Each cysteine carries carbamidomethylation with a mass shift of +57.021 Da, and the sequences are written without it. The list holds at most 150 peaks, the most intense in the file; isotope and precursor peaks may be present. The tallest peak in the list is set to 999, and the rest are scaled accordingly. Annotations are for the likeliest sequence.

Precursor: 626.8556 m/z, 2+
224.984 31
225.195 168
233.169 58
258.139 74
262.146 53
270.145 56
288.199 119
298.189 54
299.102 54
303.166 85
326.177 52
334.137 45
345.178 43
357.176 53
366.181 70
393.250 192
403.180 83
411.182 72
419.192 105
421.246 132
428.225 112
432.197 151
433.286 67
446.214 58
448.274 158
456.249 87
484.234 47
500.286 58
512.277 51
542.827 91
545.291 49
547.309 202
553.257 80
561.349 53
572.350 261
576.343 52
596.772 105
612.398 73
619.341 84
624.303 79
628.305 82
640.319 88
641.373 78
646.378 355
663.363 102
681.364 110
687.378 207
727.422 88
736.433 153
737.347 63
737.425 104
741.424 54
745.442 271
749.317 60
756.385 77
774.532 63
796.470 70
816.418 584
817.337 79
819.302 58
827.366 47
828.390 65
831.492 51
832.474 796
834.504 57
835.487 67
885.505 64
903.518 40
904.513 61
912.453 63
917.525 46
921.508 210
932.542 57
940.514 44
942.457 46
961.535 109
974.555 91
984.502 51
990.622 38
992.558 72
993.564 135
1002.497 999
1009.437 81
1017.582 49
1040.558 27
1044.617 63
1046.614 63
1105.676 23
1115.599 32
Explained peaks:
547.309	y5
646.378	y6 +V
745.442	y7 +V
832.474	y8 +S
1044.617	y10 +LV
421.246	b4
727.422	y7-H2O
393.250	a4
Likeliest peptide: (-17.03)-QPLVSVVDTLAK
Assignment confidence: 0.90
Could also be: n/a
Modified residues: cyclisation to pyroglutamate on the N-terminus
Calculated mass: 1251.7075 Da
Precursor error: -8.6 ppm
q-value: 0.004
Measured neutral mass: 1251.697 Da
Residues the ladder does not order: Q1-P2, L3-V4, D8-K12

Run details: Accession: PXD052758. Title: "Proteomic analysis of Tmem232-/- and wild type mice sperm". In terms of species, the sample is from Mus musculus. Sample conditions: material: sperm from caudal epididymis; time: 8 weeks old; multiplexed genotypes: Tmem232 knockout and wild type. The digesting enzyme was trypsin. Spectra were acquired on timsTOF Pro. Note that fragments of known charge are reported as if singly charged.